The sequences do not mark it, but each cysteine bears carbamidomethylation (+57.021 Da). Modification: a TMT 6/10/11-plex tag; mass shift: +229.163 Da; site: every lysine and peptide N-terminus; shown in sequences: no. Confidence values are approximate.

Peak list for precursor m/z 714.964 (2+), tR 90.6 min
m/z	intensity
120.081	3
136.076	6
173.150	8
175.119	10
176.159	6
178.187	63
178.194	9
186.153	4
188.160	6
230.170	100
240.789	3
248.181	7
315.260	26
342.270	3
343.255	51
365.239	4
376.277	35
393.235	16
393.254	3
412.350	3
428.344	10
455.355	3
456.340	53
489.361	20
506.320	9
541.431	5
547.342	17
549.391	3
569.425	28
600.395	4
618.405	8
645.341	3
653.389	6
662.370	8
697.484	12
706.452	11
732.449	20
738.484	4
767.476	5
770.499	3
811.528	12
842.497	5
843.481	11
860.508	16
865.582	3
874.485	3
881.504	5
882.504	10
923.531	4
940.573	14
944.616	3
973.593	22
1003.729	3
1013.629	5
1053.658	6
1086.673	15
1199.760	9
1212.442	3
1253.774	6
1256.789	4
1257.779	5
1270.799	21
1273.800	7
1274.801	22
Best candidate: LLLQNELK
P(correct): 99%
Mods: only the fixed ones | Formula: C60[13C]8H119N13[15N]2O17 | Theoretical neutral mass: 1427.9117 Da | Share of listed intensity explained: 60% | Bonds covered: 7 of 7 | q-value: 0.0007 | Source protein: Rho-associated protein kinase 1 (ROCK1, Q13464) | Organism: Homo sapiens | Measured neutral mass: 1427.913 Da | Stretches of unproven order: none
Fragment annotation:
120.081	3	n/a
136.076	6	n/a
173.150	8	n/a
175.119	10	n/a
176.159	6	n/a
178.187	63	n/a
178.194	9	n/a
186.153	4	n/a
188.160	6	n/a
230.170	100	cleaved tag
240.789	3	n/a
248.181	7	n/a
315.260	26	a1
342.270	3	n/a
343.255	51	b1
365.239	4	n/a
376.277	35	y1
393.235	16	n/a
393.254	3	n/a
412.350	3	n/a
428.344	10	a2
455.355	3	n/a
456.340	53	b2
489.361	20	y2
506.320	9	n/a
541.431	5	a3
547.342	17	n/a
549.391	3	n/a
569.425	28	b3
600.395	4	y3-18
618.405	8	y3
645.341	3	n/a
653.389	6	n/a
662.370	8	n/a
697.484	12	b4
706.452	11	parent-17^2+
732.449	20	y4
738.484	4	n/a
767.476	5	n/a
770.499	3	n/a
811.528	12	b5
842.497	5	y5-18
843.481	11	y5-17
860.508	16	y5
865.582	3	n/a
874.485	3	n/a
881.504	5	n/a
882.504	10	n/a
923.531	4	n/a
940.573	14	b6
944.616	3	n/a
973.593	22	y6
1003.729	3	n/a
1013.629	5	n/a
1053.658	6	b7
1086.673	15	y7
1199.760	9	n/a
1212.442	3	n/a
1253.774	6	n/a
1256.789	4	n/a
1257.779	5	n/a
1270.799	21	n/a
1273.800	7	n/a
1274.801	22	n/a

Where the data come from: Taxon: Homo sapiens. Proteolytic enzyme: trypsin. Instrument and fragmentation method: Q Exactive, HCD.